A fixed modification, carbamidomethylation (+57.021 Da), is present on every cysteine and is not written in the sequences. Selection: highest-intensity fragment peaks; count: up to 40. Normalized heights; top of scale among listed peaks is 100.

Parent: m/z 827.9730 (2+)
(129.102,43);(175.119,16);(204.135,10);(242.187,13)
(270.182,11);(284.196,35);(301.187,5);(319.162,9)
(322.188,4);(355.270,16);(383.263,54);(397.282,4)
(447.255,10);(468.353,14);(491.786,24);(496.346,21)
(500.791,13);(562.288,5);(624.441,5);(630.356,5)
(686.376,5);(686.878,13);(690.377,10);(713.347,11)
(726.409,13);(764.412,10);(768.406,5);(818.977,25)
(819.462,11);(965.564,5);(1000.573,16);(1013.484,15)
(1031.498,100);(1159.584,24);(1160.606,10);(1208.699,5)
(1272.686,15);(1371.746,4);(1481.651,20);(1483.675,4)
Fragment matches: 204.135 (y(2)), 319.162 (y(3)), 447.255 (y(4)), 562.288 (y(5)), 690.377 (y(6)), 1031.498 (y(9)), 1159.584 (y(10)), 1272.686 (y(11)), 1371.746 (y(12)), 686.376 (y(12)++), 284.196 (b(3)), 383.263 (b(4)), 496.346 (b(5)), 624.441 (b(6)), 965.564 (b(9)), 1208.699 (b(11)), 726.409 (b(13)++), 129.102 (y(1)-H2O), 1013.484 (y(9)-H2O), 355.270 (a(4)), 468.353 (a(5)), 818.977 (precursor-H2O++), 819.462 (precursor-NH3++), 242.187 (int. LK), 270.182 (int. GIV), 713.347 (int. PEDKDK)
Interpretation: LGIVLKPEDKDKDGK
Assignment confidence: near certain
Alternative assignments: n/a
Chemical formula: C73H127N19O24; Intensity explained: 77%; Bonds covered: 9 of 14; Residues the ladder does not order: L1-I3, P7-D9, G14-K15

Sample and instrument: Organism of origin: Nasonia vitripennis. The enzyme used for digestion was trypsin. Mass spectrometer used: Q Exactive HF.